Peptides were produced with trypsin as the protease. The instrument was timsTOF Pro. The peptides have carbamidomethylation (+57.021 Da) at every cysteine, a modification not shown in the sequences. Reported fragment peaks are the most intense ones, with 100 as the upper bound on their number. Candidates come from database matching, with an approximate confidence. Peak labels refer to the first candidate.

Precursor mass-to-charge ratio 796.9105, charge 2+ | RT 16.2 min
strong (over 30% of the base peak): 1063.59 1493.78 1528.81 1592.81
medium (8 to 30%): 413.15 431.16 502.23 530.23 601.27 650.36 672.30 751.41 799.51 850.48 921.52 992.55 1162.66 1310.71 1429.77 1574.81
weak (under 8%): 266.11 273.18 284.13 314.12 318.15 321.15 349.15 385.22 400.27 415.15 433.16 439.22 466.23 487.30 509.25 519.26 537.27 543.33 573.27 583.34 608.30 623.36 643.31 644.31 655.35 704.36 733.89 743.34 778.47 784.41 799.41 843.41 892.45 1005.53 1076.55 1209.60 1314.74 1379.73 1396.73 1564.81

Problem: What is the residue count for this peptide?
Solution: Number of residues: 15.

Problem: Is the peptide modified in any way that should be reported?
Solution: Yes. Modification(s): formylation on the N-terminus and oxidation on M4.

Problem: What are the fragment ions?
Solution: 266.11 (b3-H2O), 318.15 (internal M[Oxidation]VA), 400.27 (y3), 413.15 (b4-H2O), 431.16 (b4), 466.23 (b5-CH4SO), 487.30 (y4), 502.23 (a5), 530.23 (b5), 537.27 (b6-CH4SO), 573.27 (a6), 601.27 (b6), 608.30 (b7-CH4SO), 650.36 (y5), 655.35 (y12++), 672.30 (b7), 743.34 (b8), 751.41 (y6), 850.48 (y7), 921.52 (y8), 992.55 (y9), 1063.59 (y10), 1162.66 (y11), 1396.73 (y13), 1493.78 (y14), 1592.81 (p)

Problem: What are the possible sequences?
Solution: [Formyl]-APSM[Oxidation]VAAAVTYSKPR
How sure: strong
Close rivals: none found

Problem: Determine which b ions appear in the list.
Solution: b4, b5, b6, b7 and b8.

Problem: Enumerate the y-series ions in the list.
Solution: y3, y4, y5, y6, y7, y8, y9, y10, y11, y12, y13 and y14.

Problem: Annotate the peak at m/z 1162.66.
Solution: The peak at m/z 1162.66 is y11: the last 11 residues (VAAAVTYSKPR), charge 1+.

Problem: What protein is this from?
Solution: ATP synthase F(0) complex subunit g, mitochondrial (Atp5mg, Q9CPQ8), residues 12 to 26.